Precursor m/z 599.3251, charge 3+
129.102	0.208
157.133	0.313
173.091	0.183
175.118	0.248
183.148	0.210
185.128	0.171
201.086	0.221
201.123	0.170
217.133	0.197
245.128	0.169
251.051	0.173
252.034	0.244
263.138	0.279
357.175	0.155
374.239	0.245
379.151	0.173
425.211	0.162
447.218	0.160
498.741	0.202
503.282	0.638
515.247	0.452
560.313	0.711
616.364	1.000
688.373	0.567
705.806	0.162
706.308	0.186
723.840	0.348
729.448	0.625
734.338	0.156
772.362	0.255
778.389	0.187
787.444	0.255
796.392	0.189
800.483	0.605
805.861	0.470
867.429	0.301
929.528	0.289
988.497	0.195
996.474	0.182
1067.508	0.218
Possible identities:
- FGK(cam)ASFTAEALLENLK [30%]
- other [70%]
Measured neutral mass: 1794.953 Da
Peak annotations:
129.102	0.208 [y1-H2O]
157.133	0.313 [int. AL-CO]
173.091	0.183 [int. TA]
175.118	0.248 [none]
183.148	0.210 [none]
185.128	0.171 [int. AL]
201.086	0.221 [int. AE]
201.123	0.170 [none]
217.133	0.197 [none]
245.128	0.169 [none]
251.051	0.173 [none]
252.034	0.244 [none]
263.138	0.279 [none]
357.175	0.155 [int. LEN]
374.239	0.245 [y3]
379.151	0.173 [none]
425.211	0.162 [b8-H2O 2+]
447.218	0.160 [none]
498.741	0.202 [b9 2+]
503.282	0.638 [y4]
515.247	0.452 [none]
560.313	0.711 [none]
616.364	1.000 [y5]
688.373	0.567 [none]
705.806	0.162 [none]
706.308	0.186 [none]
723.840	0.348 [none]
729.448	0.625 [y6]
734.338	0.156 [none]
772.362	0.255 [none]
778.389	0.187 [b7-H2O]
787.444	0.255 [none]
796.392	0.189 [b7]
800.483	0.605 [y7]
805.861	0.470 [none]
867.429	0.301 [b8]
929.528	0.289 [y8]
988.497	0.195 [none]
996.474	0.182 [b9]
1067.508	0.218 [b10]

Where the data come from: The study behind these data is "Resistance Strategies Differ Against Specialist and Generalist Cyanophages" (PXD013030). Experimental condition: organism: Synechococcus; treatment: cyanophage infection. The digest was prepared with trypsin. Peptides were fragmented with HCD and the spectra were recorded on Q Exactive.